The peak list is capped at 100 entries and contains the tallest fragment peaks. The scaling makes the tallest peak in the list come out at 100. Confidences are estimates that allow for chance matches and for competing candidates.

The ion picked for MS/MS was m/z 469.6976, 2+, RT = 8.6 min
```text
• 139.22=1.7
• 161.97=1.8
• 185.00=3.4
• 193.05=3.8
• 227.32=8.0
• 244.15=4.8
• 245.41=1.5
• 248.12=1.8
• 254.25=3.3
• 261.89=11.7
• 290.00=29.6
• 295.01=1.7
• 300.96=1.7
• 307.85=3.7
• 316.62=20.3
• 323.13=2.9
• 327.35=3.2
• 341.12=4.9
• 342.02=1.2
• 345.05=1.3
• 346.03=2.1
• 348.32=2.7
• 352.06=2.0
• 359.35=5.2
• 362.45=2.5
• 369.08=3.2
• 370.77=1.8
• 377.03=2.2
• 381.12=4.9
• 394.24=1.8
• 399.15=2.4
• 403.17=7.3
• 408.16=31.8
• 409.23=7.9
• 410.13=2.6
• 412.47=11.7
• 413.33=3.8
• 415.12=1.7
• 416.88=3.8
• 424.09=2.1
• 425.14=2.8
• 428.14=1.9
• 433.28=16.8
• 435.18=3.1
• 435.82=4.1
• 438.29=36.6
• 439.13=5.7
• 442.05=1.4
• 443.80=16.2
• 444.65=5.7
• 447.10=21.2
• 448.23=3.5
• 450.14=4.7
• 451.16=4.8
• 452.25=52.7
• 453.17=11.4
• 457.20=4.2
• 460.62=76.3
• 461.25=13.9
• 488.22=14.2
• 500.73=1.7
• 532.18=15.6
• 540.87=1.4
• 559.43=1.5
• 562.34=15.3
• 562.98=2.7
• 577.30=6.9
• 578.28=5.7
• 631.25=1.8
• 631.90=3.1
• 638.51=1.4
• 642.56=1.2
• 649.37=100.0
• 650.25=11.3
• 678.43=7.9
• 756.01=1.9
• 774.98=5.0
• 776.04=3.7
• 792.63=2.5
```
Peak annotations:
433.28	y4
562.34	y5 +E
649.37	y6 +S
412.47	y7²⁺ +C[+71.0371]
290.00	b2 +DC[+71.0371]
577.30	b5 +SEA
678.43	b6 +T
244.15	y2-NH3
488.22	b4-H2O
460.62	precursor-H2O²⁺
650.25	y6+i
Peptide: DC[+71.0371]SEATNK (fairly high, 90%)
Modified residues: propionamide on C2; Formula: C35H59N11O17S; Mass error: -0.5 ppm; Measured neutral mass: 937.381 Da

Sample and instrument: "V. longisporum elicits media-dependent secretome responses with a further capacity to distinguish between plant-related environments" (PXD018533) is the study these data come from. The sample originates from Verticillium longisporum. The sample: strain: Vl43; material: culture supernatant (exoproteome); medium: simulated xylem medium; time: 4 days in test medium after 4 days pre-culture. The peptides come from proteins digested with trypsin. Fragmentation: CID; instrument: LTQ Orbitrap Velos. Fragments were measured at unit resolution, so match them within 0.5 m/z.